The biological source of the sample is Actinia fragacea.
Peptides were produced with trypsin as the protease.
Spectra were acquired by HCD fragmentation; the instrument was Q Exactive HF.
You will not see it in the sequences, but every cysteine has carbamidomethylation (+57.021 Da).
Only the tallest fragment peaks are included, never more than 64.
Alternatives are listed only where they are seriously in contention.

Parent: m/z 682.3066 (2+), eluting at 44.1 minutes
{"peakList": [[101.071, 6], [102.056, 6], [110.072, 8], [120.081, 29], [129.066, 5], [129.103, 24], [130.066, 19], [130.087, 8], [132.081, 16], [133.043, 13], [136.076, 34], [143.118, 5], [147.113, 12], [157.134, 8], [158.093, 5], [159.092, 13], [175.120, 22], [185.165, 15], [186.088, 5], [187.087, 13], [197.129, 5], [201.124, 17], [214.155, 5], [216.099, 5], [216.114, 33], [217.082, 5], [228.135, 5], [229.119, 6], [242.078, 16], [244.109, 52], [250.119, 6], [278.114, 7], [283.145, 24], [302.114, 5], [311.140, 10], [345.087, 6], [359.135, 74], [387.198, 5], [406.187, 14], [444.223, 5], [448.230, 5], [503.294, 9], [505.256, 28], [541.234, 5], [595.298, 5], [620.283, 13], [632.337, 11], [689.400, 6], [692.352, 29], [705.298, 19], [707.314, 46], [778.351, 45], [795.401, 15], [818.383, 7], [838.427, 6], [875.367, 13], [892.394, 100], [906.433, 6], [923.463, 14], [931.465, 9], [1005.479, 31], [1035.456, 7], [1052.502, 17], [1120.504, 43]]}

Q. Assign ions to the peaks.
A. 175.120 y1 +R, 406.187 y3 +AC, 505.256 y4 +V, 620.283 y5 +D, 707.314 y6 +S, 778.351 y7 +A, 892.394 y8 +N, 1005.479 y9 +I, 1120.504 y10 +D, 244.109 b2 +GW, 359.135 b3 +D, 158.093 y1-NH3, 875.367 y8-NH3, 216.114 a2, 186.088 int NA, 201.124 int DI-CO, 228.135 int IN, 229.119 int DI, 302.114 int WD, 133.043 imm. C(cam), 159.092 imm. W

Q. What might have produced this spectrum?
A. GWDINASDVACR - 0.99

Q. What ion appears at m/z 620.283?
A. The peak at m/z 620.283 is the ion y5, which here means the last 5 residues (DVACR), charge 1+.

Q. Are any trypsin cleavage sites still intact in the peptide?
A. No missed cleavages.

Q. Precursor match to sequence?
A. From the calculated m/z, 682.3066, an error of 0.0 ppm follows.

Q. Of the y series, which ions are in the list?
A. y1, y3, y4, y5, y6, y7, y8, y9 and y10.